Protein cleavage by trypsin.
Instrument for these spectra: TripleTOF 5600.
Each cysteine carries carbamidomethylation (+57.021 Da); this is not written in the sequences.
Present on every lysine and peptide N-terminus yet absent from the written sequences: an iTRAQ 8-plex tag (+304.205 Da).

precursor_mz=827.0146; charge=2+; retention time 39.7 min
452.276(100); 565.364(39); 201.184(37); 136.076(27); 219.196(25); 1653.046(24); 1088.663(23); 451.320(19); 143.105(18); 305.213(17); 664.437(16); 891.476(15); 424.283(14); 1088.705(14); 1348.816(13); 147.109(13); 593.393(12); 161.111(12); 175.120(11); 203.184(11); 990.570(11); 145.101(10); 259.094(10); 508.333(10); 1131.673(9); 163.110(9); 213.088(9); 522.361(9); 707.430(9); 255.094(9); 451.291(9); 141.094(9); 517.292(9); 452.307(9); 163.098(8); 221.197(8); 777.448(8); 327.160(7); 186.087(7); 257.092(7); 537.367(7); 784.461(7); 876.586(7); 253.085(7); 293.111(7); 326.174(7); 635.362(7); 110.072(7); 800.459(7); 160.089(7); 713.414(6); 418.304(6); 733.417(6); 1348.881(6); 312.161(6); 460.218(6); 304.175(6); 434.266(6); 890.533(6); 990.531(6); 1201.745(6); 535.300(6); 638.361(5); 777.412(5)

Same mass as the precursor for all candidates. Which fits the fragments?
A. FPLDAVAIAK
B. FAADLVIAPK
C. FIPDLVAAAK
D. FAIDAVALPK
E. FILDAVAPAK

Choice C (FIPDLVAAAK). In terms of matched b and y ions, the counts are 7 for A, 3 for B, 12 for C, 3 for D and 7 for E.

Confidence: firm, 99%
Ion assignments:
305.213,tag ion
326.174,int IPD
424.283,a1
451.320,y1
452.276,b1
522.361,y2
537.367,a2
565.364,b2
593.393,y3
664.437,y4
777.448,b4
876.586,y6
890.533,b5
1088.663,y8
1131.673,b8
1201.745,y9